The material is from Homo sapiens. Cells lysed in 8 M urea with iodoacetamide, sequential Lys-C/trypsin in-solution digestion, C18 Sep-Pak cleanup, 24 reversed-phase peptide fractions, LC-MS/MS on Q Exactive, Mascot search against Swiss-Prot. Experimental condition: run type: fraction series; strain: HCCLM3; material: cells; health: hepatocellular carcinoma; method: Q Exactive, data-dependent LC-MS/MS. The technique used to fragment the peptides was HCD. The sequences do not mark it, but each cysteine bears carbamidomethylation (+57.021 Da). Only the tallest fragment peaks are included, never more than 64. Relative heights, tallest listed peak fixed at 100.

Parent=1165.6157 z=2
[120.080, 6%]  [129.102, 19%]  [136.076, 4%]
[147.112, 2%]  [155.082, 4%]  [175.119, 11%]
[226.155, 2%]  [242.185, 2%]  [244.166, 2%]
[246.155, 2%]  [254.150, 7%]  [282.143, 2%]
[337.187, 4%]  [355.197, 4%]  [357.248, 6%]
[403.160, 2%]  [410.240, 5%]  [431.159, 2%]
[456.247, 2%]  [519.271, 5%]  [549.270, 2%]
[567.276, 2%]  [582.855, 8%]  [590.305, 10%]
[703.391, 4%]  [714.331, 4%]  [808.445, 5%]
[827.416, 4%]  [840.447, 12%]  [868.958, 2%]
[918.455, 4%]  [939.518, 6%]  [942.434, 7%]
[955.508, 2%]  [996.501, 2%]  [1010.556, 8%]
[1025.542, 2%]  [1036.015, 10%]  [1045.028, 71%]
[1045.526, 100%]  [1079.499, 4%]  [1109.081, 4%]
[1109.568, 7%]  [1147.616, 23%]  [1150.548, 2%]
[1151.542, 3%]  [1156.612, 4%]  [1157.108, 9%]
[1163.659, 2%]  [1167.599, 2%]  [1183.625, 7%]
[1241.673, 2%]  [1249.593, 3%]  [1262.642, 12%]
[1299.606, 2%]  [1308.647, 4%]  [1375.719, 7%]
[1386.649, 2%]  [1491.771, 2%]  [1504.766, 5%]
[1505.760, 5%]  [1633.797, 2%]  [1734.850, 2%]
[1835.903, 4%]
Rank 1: IKPGVTTEEIDHAVHLACIAR
Posterior probability: 0.99
Mods: only the fixed ones; Formula: C101H168N30O31S; Precursor mass error: -1.9 ppm; Matched intensity: 76%; Cleavages seen: 18 of 20; Protein's organism: Homo sapiens; Neutral mass: 2329.217 Da
Interpreted peaks: 175.119: y1 | 246.155: y2 | 519.271: y4 | 590.305: y5 | 703.391: y6 | 840.447: y7 | 939.518: y8 | 1010.556: y9 | 1147.616: y10 | 1262.642: y11 | 1375.719: y12 | 1504.766: y13 | 1633.797: y14 | 1734.850: y15 | 1835.903: y16 | 918.455: y16(2+) | 996.501: y18(2+) | 1045.028: y19(2+) | 1109.081: y20(2+) | 242.185: b2 | 955.508: b9 | 1183.625: b11 | 1036.015: y19-H2O(2+) | 808.445: b8-H2O | 1156.612: p-H2O(2+) | 1157.108: p-NH3(2+) | 155.082: internal PG | 226.155: internal KP | 254.150: internal PGV | 355.197: internal PGVT | 456.247: internal PGVTT | 1045.526: y19(2+)+i | 1505.760: y13+i